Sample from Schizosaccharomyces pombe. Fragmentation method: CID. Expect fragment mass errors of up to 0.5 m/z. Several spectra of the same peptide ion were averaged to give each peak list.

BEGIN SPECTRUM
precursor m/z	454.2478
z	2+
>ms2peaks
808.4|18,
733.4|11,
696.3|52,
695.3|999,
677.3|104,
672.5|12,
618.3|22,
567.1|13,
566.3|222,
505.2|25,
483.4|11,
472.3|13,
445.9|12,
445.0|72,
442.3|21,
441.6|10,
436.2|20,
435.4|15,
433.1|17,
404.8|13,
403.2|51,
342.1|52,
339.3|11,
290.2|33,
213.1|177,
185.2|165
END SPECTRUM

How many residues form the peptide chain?
Number of residues: 7.

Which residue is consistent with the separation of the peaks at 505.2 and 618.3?
The distance between the peaks is 113.1, which fits the residue mass of leucine or isoleucine (L/I), 113.1.

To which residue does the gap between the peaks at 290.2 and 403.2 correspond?
For a gap of 113.0, the match is leucine or isoleucine (L/I), with residue mass 113.1.

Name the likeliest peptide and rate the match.
- VIEYLDR [near certain]

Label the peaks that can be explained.
290.2 y2; 403.2 y3; 566.3 y4; 695.3 y5; 213.1 b2; 342.1 b3; 505.2 b4; 618.3 b5; 677.3 y5-H2O; 185.2 a2; 696.3 y5 isotope

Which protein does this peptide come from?
Suppressor protein of bem1/bed5 double mutants (vps4, Q09803), residues 60 to 66.

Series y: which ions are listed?
y2, y3, y4 and y5.

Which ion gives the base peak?
Identity of m/z 695.3: y5 - the last 5 residues (EYLDR), charge 1+.

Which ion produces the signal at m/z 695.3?
The identity of the m/z 695.3 peak is y5: the last 5 residues (EYLDR), charge 1+.